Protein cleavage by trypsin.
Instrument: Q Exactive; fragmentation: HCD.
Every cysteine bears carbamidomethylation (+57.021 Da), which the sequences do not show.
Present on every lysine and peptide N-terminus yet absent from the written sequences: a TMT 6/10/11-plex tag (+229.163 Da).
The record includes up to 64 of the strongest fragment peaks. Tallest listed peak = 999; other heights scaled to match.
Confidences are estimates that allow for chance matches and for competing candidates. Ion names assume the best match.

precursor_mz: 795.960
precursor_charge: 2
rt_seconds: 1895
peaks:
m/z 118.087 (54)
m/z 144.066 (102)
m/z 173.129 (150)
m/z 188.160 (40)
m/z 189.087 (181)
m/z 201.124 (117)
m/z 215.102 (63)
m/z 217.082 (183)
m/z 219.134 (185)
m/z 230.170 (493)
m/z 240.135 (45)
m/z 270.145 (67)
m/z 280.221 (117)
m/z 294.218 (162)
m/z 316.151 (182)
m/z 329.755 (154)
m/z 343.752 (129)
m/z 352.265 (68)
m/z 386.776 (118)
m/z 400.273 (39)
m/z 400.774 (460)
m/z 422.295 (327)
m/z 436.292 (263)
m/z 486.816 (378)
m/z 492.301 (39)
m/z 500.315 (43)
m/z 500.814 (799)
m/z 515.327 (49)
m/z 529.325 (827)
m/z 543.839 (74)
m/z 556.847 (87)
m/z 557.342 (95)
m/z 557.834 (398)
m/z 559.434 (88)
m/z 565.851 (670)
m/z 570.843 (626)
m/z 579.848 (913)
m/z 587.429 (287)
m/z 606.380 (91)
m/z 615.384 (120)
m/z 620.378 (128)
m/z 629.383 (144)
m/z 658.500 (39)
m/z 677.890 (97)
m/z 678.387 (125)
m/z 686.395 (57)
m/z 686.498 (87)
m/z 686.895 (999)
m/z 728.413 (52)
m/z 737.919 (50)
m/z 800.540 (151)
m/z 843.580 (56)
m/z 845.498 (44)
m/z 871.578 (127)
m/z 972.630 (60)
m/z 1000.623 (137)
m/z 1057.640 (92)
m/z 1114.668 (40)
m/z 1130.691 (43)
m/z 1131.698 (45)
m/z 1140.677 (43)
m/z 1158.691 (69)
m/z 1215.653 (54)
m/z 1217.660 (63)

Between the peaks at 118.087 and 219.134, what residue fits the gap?
Here the gap is 101.047, a match for threonine (T) with its residue mass of 101.048.

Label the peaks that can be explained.
118.087: y1 | 219.134: y2 | 587.429: b1 | 686.498: b2 | 800.540: b3 | 871.578: b4 | 1000.623: b5 | 500.814: b5²⁺ | 1057.640: b6 | 529.325: b6²⁺ | 1158.691: b7 | 579.848: b7²⁺ | 629.383: b8²⁺ | 686.895: b9²⁺ | 201.124: y2-H2O | 316.151: y3-H2O | 492.301: b5-NH3²⁺ | 1140.677: b7-H2O | 570.843: b7-H2O²⁺ | 620.378: b8-H2O²⁺ | 677.890: b9-H2O²⁺ | 678.387: b9-NH3²⁺ | 728.413: b10-H2O²⁺ | 559.434: a1 | 658.500: a2 | 843.580: a4 | 972.630: a5 | 1130.691: a7 | 189.087: int(DT-CO) | 215.102: int(VD) | 217.082: int(DT) | 230.170: tag ion | 1131.698: a7+i

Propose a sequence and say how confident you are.
1. KVNAEGTVDTV (0.99)